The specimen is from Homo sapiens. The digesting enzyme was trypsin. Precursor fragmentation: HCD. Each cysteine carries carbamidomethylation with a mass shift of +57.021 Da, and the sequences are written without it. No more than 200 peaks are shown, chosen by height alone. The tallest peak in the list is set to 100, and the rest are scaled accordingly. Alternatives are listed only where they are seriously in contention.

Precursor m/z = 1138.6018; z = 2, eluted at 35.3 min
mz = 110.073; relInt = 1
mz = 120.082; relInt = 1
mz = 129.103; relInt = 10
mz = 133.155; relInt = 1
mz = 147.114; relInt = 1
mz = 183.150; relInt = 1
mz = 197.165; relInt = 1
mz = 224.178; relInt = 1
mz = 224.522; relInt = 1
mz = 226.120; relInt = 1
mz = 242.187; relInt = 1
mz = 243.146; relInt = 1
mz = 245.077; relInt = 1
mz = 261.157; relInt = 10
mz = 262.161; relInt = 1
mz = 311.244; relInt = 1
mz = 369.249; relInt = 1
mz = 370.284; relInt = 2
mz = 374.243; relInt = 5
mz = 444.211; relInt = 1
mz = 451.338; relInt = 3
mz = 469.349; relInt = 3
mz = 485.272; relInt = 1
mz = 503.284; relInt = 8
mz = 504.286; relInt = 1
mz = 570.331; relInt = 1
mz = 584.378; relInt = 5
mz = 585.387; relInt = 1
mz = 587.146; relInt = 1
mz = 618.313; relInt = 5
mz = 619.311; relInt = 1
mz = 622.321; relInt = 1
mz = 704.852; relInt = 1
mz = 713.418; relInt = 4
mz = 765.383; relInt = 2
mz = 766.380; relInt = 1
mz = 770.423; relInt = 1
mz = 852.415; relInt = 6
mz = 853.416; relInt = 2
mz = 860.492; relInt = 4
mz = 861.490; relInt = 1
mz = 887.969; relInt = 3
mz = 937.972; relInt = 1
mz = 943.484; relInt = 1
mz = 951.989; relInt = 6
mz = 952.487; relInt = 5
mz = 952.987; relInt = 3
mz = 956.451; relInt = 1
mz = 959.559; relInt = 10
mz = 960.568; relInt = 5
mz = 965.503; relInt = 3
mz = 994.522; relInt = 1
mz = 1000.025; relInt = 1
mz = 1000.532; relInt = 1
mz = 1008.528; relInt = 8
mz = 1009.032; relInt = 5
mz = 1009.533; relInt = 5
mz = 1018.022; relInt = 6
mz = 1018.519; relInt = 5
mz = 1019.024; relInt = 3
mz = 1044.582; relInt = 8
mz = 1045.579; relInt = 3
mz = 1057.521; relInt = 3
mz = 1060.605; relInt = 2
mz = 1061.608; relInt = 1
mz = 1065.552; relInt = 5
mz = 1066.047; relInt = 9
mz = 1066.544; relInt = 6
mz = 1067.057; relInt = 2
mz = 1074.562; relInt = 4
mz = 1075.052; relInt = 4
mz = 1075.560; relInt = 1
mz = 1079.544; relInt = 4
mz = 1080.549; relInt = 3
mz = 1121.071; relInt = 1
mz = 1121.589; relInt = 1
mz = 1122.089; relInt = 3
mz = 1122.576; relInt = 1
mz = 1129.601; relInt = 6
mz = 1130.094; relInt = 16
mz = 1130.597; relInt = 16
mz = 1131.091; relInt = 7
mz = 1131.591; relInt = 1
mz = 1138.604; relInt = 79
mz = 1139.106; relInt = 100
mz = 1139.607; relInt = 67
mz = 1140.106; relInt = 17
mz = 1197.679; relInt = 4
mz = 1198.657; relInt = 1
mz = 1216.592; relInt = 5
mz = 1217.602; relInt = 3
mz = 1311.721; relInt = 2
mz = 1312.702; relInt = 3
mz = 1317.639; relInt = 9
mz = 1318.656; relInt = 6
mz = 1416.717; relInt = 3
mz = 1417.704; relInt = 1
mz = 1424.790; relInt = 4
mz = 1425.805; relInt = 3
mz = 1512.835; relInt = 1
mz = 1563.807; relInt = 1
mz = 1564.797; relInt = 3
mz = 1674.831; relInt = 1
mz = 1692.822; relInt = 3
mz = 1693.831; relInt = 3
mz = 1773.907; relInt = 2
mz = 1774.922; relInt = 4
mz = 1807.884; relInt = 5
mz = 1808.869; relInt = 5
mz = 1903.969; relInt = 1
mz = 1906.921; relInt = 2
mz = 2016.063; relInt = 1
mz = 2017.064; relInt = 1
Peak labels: H immonium (110.073), F immonium (120.082), y1-H2O (129.103), y1 (147.114), b2-H2O (224.178), b2 (242.187), y2-H2O (243.146), internal-DE (245.077), y2 (261.157), y2 isotope (262.161), b3 (370.284), y3 (374.243), b4-H2O (451.338), b4 (469.349), y4-H2O (485.272), y4 (503.284), y4 isotope (504.286), b5 (584.378), y5 (618.313), y5 isotope (619.311), b6 (713.418), y6 (765.383), y6 isotope (766.380), y7 (852.415), y7 isotope (853.416), b7 (860.492), b7 isotope (861.490), b16-NH3++ (943.484), b16++ (951.989), b16++ isotope (952.487), b16++ 2nd isotope (952.987), b8 (959.559), b8 isotope (960.568), y8 (965.503), b17-NH3++ (1000.025), b17-NH3++ isotope (1000.532), b17++ (1008.528), b17++ isotope (1009.032), b17++ 2nd isotope (1009.533), y17++ (1018.022), y17++ isotope (1018.519), y17++ 2nd isotope (1019.024), b9 (1060.605), b9 isotope (1061.608), b18++ (1065.552), y18-NH3++ (1066.047), y18-NH3++ isotope (1066.544), y18++ (1074.562), y9 (1079.544), y9 isotope (1080.549), precursor-H2O++ (1129.601), precursor-NH3++ (1130.094), precursor-NH3++ isotope (1130.597), precursor-NH3++ 2nd isotope (1131.091), precursor-NH3++ 3rd isotope (1131.591), precursor++ (1138.604), precursor++ isotope (1139.106), precursor++ 2nd isotope (1139.607), precursor++ 3rd isotope (1140.106), b10 (1197.679), y10 (1216.592), y10 isotope (1217.602), b11 (1311.721), y11 (1317.639), y12 (1416.717), b12 (1424.790), b12 isotope (1425.805), y13 (1563.807), y14-H2O (1674.831), y14 (1692.822), y14 isotope (1693.831), b15 (1773.907), b15 isotope (1774.922), y15 (1807.884), y16 (1906.921), b17 (2016.063), b17 isotope (2017.064)
Candidates, best first: {"KIKVDEFVTHNLSFDEINK": "99%"}
PTMs: none; Formula: C103H162N26O32; Theoretical neutral mass: 2275.1848 Da; Share of listed intensity explained: 89%; Backbone bonds with an ion: 18 of 18; Protein: Alcohol dehydrogenase class-3 (ADH5, P11766); Position in protein: 339-357; Neutral mass: 2275.189 Da; Residues the ladder does not order: none